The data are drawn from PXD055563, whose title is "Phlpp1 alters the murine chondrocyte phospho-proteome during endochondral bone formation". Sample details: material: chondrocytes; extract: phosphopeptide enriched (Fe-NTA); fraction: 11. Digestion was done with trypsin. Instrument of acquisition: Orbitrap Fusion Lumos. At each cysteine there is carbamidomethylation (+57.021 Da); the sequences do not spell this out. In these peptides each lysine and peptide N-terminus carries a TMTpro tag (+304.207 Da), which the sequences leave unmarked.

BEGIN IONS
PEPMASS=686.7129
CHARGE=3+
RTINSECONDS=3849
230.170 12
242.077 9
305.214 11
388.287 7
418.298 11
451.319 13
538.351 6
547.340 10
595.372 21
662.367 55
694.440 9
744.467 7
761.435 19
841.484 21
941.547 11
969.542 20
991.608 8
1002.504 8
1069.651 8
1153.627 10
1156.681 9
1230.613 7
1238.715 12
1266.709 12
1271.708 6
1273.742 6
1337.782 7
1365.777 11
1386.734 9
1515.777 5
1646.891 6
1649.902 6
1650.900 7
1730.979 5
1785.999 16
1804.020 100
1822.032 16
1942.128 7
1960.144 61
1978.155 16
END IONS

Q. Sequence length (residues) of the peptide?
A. 13 residues in total.

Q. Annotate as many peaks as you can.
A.
- 451.319: y1
- 538.351: y2
- 595.372: y3
- 694.440: y4
- 991.608: y7
- 841.484: b5-H3PO4
- 969.542: b6-H3PO4
- 1153.627: b8-H3PO4
- 1266.709: b9-H3PO4
- 1365.777: b10-H3PO4
- 305.214: tag ion

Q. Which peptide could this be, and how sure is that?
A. DRPVS(+79.97)QPSLVGSK
ID confidence: probable
Other candidates: DRPVSQPS(+79.97)LVGSK (unlikely)